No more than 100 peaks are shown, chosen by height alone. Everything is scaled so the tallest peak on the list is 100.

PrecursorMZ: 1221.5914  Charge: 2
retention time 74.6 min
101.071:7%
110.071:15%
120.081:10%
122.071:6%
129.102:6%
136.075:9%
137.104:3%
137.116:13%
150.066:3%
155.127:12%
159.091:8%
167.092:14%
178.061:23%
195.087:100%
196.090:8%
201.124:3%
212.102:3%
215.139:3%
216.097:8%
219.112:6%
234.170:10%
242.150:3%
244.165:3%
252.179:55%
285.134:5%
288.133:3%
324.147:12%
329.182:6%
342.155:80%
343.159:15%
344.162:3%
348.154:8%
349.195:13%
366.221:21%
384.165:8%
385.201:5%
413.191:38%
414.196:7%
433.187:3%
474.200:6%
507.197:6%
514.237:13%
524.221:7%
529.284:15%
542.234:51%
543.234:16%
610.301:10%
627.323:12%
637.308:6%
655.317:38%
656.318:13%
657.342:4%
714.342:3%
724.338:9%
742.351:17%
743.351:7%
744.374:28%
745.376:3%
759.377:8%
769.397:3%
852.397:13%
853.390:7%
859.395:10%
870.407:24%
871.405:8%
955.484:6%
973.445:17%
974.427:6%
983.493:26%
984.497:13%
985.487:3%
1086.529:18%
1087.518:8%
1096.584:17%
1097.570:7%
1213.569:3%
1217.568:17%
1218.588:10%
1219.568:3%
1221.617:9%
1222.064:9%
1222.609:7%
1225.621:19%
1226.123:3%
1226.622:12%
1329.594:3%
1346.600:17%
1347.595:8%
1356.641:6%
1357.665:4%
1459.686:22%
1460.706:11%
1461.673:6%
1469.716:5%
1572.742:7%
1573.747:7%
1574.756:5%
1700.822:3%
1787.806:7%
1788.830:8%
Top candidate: GHFAELSQLLEMLNDSQYNPK(+8.01)
Reliability: near certain, 99%
Formula: C101[13C]6H164N26[15N]2O35S; Precursor mass error: -3.9 ppm; Bonds covered: 19 of 20; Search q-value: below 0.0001; Protein: ATP-dependent RNA helicase DDX24 (DDX24, Q9GZR7); Position in protein: 480-500; Organism: Homo sapiens; Measured neutral mass: 2441.168 Da; Order taken from the database: G1-H2
Fragment assignments:
195.087  b2
342.155  b3
252.179  y2
542.234  b5
413.191  b4
655.317  b6
744.374  y6
983.493  b9
870.407  b8
1459.686  y12
366.221  y3
1225.621  b11
1086.529  y9
742.351  b7
1096.584  b10
1346.600  y11
1217.568  y10
973.445  y8
543.234  b5 iso1
529.284  y4
343.159  LND internal
110.071  immonium H
167.092  a2
984.497  b9 iso1
514.237  a5
656.318  b6 iso1
852.397  b8-H2O
349.195  y3-NH3
137.116  y1-H2O
1226.622  b11 iso1
155.127  y1
324.147  b3-H2O
627.323  a6
120.081  immonium F
234.170  y2-H2O
859.395  y7
136.075  immonium Y
724.338  b7-H2O
348.154  FAE internal
1347.595  y11 iso1
196.090  b2 iso1
216.097  SQ internal
871.405  b8 iso1
101.071  immonium Q
743.351  b7 iso1
414.196  b4 iso1
524.221  b5-H2O
329.182  LSQ internal
1356.641  b12
637.308  b6-H2O
219.112  FA internal
474.200  MLND internal
285.134  HF internal
657.342  y5
212.102  NP internal
1329.594  y11-NH3
745.376  y6 iso1
242.150  QL internal
344.162  LND internal iso1
1700.822  y14
201.124  LS internal

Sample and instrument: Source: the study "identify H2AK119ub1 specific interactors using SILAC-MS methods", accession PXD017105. The biological source of the sample is Homo sapiens. Protein digestion was performed with trypsin. These are HCD spectra acquired on Q Exactive.